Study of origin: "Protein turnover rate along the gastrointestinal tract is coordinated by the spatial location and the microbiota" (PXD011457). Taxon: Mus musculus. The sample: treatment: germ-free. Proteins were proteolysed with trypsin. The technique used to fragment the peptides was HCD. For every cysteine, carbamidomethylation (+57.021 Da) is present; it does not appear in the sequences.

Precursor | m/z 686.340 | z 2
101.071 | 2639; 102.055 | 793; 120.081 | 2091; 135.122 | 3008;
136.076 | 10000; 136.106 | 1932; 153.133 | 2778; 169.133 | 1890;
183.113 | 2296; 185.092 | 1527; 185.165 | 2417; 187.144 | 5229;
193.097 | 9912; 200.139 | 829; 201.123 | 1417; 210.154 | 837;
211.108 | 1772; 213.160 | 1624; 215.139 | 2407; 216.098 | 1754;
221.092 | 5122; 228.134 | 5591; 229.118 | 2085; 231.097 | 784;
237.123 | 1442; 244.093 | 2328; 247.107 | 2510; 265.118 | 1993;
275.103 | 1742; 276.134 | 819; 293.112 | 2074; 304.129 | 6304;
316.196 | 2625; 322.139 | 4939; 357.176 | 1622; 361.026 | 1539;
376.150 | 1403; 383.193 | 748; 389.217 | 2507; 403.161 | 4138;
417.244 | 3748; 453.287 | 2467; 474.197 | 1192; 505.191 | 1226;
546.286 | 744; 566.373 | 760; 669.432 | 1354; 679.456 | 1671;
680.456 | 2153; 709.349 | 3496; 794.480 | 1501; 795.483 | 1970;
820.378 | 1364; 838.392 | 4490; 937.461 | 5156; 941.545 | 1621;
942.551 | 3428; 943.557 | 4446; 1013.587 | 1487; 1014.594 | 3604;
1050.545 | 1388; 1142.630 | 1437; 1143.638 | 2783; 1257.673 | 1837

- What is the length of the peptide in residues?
  11 residues in total.

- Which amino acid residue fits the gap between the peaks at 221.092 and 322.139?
  Spacing 101.047 -> threonine (T), residue mass 101.048.

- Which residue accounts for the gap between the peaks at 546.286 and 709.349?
  That is a gap of 163.063, so it matches tyrosine (Y) (residue mass 163.063).

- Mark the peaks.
  153.13 = y1 +K[Label:13C(6)], 316.20 = y2 +Y, 417.24 = y3 +T, 546.29 = y4 +E, 709.35 = y5 +Y, 838.39 = y6 +E, 937.46 = y7 +V, 1050.55 = y8 +L, 221.09 = b2 +GY, 322.14 = b3 +T, 135.12 = y1-H2O, 136.11 = y1-NH3, 820.38 = y6-H2O, 304.13 = b3-H2O, 193.10 = a2, 102.06 = imm(E), 136.08 = imm(Y)

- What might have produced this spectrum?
  GYTLVEYETYK[Label:13C(6)] 99%

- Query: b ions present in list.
  b2 and b3.

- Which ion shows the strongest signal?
  The ion observed at m/z 136.076 is imm(Y). It represents the immonium ion of tyrosine.

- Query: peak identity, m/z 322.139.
  Identity of m/z 322.139: b3 - the first 3 residues (GYT), charge 1+.